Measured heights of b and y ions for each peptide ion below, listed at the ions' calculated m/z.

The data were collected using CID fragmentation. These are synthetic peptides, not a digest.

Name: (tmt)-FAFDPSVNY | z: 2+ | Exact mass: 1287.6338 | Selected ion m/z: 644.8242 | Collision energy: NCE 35
{296.12, 41} = y2+
{395.19, 2} = y3+
{448.28, 3} = b2+
{579.28, 15} = y5+
{595.34, 11} = b3+
{694.30, 11} = y6+
{710.37, 25} = b4+
{807.42, 1} = b5+
{841.37, 1} = y7+
{894.46, 9} = b6+
{993.52, 100} = b7+
{1107.57, 5} = b8+

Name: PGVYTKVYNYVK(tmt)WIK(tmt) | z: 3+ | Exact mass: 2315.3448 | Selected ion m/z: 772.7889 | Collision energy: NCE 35
{373.22, 10} = b7++
{376.28, 33} = y1+
{417.21, 1} = b4+
{454.75, 4} = b8++
{489.36, 21} = y2+
{516.85, 50} = y4++
{518.26, 33} = b5+
{566.39, 1} = y5++
{593.30, 2} = b10++
{642.83, 32} = b11++
{646.36, 2} = b6+
{675.44, 15} = y3+
{704.94, 31} = y7++
{745.42, 35} = b7+
{786.47, 22} = y8++
{821.46, 9} = b12++
{836.01, 3} = y9++
{900.05, 100} = y10++
{908.49, 4} = b8+
{914.50, 13} = b13++
{950.58, 2} = y11++
{971.05, 15} = b14++
{1022.53, 1} = b9+
{1032.11, 9} = y12++
{1032.70, 9} = y4+
{1081.64, 27} = y13++
{1131.77, 1} = y5+
{1185.59, 2} = b10+
{1284.66, 4} = b11+
{1408.87, 2} = y7+
{1571.94, 2} = y8+
{1641.92, 2} = b12+

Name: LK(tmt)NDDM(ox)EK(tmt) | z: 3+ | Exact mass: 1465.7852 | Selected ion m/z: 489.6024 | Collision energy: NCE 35
{293.20, 3} = b3++
{326.68, 49} = y3++
{350.71, 16} = b4++
{376.28, 100} = y1+
{384.19, 36} = y4++
{408.23, 46} = b5++
{441.71, 18} = y5++
{471.35, 57} = b2+
{481.74, 31} = b6++
{498.73, 5} = y6++
{505.32, 90} = y2+
{546.27, 27} = b7++
{585.39, 16} = b3+
{652.35, 34} = y3+
{677.36, 4} = y7++
{700.42, 28} = b4+
{767.38, 11} = y4+
{815.45, 23} = b5+
{882.41, 2} = y5+